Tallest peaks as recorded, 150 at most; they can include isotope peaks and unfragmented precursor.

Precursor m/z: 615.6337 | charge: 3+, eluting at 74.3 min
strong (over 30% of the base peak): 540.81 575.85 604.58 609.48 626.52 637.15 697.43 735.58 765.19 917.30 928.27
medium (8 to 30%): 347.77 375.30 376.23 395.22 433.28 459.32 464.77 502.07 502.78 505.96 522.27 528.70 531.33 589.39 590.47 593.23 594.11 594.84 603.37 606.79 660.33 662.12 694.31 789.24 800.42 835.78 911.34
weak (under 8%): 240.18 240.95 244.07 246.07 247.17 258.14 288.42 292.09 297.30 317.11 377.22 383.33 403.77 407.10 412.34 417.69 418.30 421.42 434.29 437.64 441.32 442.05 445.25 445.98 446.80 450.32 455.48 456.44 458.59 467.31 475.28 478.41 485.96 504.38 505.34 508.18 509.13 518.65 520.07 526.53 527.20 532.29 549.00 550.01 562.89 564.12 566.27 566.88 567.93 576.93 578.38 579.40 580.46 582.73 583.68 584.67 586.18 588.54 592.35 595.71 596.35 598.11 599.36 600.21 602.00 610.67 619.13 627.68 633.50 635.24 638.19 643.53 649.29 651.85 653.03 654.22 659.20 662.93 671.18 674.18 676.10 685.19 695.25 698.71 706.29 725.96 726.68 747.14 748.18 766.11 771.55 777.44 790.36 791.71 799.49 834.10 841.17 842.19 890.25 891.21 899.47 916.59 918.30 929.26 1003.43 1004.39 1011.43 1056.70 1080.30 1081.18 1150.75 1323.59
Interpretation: (+229.16)-SLTEEQYQDFEAR (secure)
Modifications: a TMT 6/10/11-plex tag on the N-terminus; Molecular formula: C77[13C]4H122N19[15N]O29; Calculated monoisotopic mass: 1843.8791 Da; Precursor mass error: +0.1 ppm; Backbone bonds with an ion: 10 of 12; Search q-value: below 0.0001; Source protein: Probable phospholipid-transporting ATPase IIA (Atp9a, O70228); Location: 605-617; Taxon: Mus musculus; Measured neutral mass: 1843.879 Da
What each peak is:
- 246.07: y2
- 375.30: y3
- 395.22: b5++
- 459.32: b6++
- 464.77: y7++
- 522.27: y4
- 528.70: y8++
- 531.33: b3
- 532.29: b3 M+1
- 540.81: b7++
- 593.23: y9++
- 604.58: b8++
- 609.48: prec-H2O+++
- 637.15: y5
- 638.19: y5 M+1
- 660.33: b4
- 662.12: b9++
- 735.58: b10++
- 765.19: y6
- 766.11: y6 M+1
- 789.24: b5
- 790.36: b5 M+1
- 800.42: b11++
- 835.78: b12++
- 911.34: y7-NH3
- 917.30: b6
- 918.30: b6 M+1
- 928.27: y7
- 929.26: y7 M+1
- 1080.30: b7
- 1081.18: b7 M+1
- 1323.59: b9

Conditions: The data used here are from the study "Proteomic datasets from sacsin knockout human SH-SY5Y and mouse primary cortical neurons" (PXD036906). Species: Mus musculus. Peptides were produced with trypsin as the protease. Spectra were acquired by CID fragmentation. Expect fragment mass errors of up to 0.5 m/z.